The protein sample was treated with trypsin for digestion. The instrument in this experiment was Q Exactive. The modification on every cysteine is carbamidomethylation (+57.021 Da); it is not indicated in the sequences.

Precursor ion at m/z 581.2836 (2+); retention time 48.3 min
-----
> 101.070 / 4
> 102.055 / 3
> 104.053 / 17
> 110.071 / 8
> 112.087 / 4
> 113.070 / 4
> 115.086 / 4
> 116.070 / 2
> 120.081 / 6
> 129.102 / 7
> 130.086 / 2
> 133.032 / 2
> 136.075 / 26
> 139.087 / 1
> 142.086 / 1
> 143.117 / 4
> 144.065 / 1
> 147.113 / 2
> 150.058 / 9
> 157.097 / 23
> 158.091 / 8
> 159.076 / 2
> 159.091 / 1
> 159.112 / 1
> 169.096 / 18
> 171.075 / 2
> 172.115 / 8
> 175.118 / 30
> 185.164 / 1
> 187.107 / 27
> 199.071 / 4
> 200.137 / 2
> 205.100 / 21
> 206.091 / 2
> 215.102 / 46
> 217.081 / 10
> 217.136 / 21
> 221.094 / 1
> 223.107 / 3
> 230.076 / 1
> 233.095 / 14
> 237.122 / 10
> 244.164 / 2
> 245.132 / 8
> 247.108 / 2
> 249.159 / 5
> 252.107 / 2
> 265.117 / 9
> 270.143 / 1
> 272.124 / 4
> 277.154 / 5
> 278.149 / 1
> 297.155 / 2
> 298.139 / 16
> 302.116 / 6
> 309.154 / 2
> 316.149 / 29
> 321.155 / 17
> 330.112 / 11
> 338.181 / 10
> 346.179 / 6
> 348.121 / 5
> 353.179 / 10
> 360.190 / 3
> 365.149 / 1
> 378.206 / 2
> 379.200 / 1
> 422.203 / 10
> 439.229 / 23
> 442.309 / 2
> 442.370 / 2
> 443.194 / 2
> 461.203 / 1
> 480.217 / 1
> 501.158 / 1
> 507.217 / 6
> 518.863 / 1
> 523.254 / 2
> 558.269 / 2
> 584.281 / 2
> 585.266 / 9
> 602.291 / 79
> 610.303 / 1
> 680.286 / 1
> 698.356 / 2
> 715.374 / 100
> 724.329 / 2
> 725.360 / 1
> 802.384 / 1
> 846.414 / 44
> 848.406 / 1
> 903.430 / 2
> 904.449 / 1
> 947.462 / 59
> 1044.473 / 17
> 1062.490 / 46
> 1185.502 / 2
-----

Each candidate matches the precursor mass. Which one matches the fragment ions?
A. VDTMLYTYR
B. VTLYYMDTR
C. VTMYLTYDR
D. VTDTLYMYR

Answer: A
b and y ions matched: 10 for A, 2 for B, 2 for C and 5 for D.

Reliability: very strong, 99%
Peak labels:
mz,ion
175.118,y1
338.181,y2
439.229,y3
602.291,y4
715.374,y5
846.414,y6
947.462,y7
1062.490,y8
215.102,b2
316.149,b3
158.091,y1-NH3
321.155,y2-NH3
422.203,y3-NH3
584.281,y4-H2O
585.266,y4-NH3
1044.473,y8-H2O
298.139,b3-H2O
187.107,a2
199.071,internal DT-H2O
205.100,internal TM-CO
217.081,internal DT
217.136,internal ML-CO
233.095,internal TM
237.122,internal YT-CO
245.132,internal ML
247.108,internal YT-H2O
249.159,internal LY-CO
265.117,internal YT
277.154,internal LY
330.112,internal DTM-H2O
346.179,internal TML
348.121,internal DTM
461.203,internal DTML
104.053,imm M
112.087,imm R-NH3
136.075,imm Y